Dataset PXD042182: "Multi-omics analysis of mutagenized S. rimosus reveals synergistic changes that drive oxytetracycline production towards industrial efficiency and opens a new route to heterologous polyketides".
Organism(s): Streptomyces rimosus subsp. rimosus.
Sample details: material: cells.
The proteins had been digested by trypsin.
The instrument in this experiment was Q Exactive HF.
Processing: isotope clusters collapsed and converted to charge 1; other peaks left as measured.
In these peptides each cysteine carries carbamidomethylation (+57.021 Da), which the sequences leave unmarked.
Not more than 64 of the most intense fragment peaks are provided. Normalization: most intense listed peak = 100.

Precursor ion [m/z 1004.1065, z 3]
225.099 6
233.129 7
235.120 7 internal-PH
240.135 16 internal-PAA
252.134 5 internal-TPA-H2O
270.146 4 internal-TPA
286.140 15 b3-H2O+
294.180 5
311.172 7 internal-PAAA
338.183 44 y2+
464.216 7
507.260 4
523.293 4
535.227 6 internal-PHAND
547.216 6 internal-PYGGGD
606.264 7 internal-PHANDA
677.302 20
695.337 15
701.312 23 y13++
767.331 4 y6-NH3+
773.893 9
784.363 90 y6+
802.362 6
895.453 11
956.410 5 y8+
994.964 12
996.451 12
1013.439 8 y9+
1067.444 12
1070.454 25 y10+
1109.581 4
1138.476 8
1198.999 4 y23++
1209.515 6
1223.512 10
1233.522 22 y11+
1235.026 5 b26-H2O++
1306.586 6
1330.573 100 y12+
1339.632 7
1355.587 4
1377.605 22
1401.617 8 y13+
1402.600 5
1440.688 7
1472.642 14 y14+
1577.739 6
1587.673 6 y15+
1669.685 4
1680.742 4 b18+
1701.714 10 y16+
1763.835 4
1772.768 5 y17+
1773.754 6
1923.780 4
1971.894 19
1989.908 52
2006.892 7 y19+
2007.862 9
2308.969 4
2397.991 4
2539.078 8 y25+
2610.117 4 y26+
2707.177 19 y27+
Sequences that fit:
1) TTTPAAASSTDPHANDAAPYGGGDPYADYR (99%)
Modified residues: none; Chemical formula: C128H184N36O49; Monoisotopic mass: 3009.3013 Da; Mass error: -1.2 ppm; Share of listed intensity explained: 60%; Cleavages seen: 17 of 29; Protein match: Probable allantoicase (alc, A0ABY3Z750); Location: 2-31; Order not fixed by the main ion series: S8-D11, P12-H13, G23-D24, P25-D28, Y29-R30